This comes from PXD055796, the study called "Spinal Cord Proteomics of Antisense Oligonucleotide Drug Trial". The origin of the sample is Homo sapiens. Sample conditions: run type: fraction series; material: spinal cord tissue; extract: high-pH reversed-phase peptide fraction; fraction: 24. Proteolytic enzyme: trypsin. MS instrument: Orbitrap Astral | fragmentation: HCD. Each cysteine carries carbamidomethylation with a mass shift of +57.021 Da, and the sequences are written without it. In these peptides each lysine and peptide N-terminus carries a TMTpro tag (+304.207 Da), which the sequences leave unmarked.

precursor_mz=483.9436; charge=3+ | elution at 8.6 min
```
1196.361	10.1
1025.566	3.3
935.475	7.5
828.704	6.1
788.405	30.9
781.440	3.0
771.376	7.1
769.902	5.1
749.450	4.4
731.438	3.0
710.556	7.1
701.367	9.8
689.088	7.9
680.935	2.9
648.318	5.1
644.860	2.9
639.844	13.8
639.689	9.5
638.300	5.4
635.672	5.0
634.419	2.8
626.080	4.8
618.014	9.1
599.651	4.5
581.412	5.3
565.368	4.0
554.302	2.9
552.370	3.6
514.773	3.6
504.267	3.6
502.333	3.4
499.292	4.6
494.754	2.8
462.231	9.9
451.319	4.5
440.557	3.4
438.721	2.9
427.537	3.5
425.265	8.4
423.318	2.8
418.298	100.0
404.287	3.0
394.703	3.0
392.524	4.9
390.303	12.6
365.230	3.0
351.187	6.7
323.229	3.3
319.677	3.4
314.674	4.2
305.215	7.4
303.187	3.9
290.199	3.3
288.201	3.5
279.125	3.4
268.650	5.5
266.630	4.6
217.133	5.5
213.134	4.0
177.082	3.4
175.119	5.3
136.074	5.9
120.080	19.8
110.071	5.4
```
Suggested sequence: LPFSFEHIR - 0.99
PTMs: only the fixed ones
Error: -0.8 ppm
Share of listed intensity explained: 54%
Backbone bonds with an ion: 8 of 8
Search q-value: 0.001
Protein match: V-type proton ATPase 116 kDa subunit a 1 (ATP6V0A1, Q93050)
Species: Homo sapiens
Peak identities: 110.071 = imm(H) | 120.080 = imm(F) | 175.119 = y1 | 213.134 = y3^2 | 268.650 = y4-H2O^2 | 288.201 = y2 | 305.215 = tag ion | 351.187 = y5^2 | 390.303 = a1 | 394.703 = y6^2 | 418.298 = b1 | 425.265 = y3 | 554.302 = y4 | 634.419 = a3 | 701.367 = y5 | 731.438 = b4-H2O | 749.450 = b4 | 771.376 = y6-NH3 | 788.405 = y6 | 935.475 = y7 | 1025.566 = b6